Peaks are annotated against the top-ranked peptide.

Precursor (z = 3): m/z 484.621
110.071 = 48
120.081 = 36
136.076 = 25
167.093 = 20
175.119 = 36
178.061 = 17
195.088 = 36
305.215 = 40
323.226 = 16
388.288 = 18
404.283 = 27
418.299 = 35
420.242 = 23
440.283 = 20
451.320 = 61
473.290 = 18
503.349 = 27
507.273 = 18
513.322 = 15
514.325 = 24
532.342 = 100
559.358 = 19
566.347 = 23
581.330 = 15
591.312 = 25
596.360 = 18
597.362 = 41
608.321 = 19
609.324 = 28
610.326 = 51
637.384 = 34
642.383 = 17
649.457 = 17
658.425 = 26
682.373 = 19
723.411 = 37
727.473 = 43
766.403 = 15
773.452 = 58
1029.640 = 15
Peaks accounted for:
| m/z | ion |
|---|---|
| 305.215 | intact tag |
| 418.299 | b1 |
| 451.320 | y1 |
| 532.342 | b2 |
| 566.347 | y2 |
| 637.384 | y3 |
Sequence: (+304.21)-LNPWADK(+304.21) (prob. 98%)
Modifications: a TMTpro tag on the N-terminus and a TMTpro tag on K7; Formula: C55[13C]14H108N12[15N]4O17; Share of listed intensity explained: 25%; Cleavages seen: 5 of 6; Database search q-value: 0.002; Source protein: Patatin-like phospholipase domain containing 6 (Pnpla6, M0R715); Species: Rattus norvegicus; Precursor neutral mass: 1450.841 Da

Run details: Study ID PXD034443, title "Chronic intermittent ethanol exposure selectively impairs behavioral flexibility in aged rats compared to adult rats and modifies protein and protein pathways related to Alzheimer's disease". Taxon: Rattus norvegicus. Sample conditions: material: hippocampus; time: young adult (8 weeks old at start); tmt mix: ethanol gavage and water gavage rats; fraction: 13. The proteins had been digested by trypsin. What were the spectra measured on? Q Exactive HF.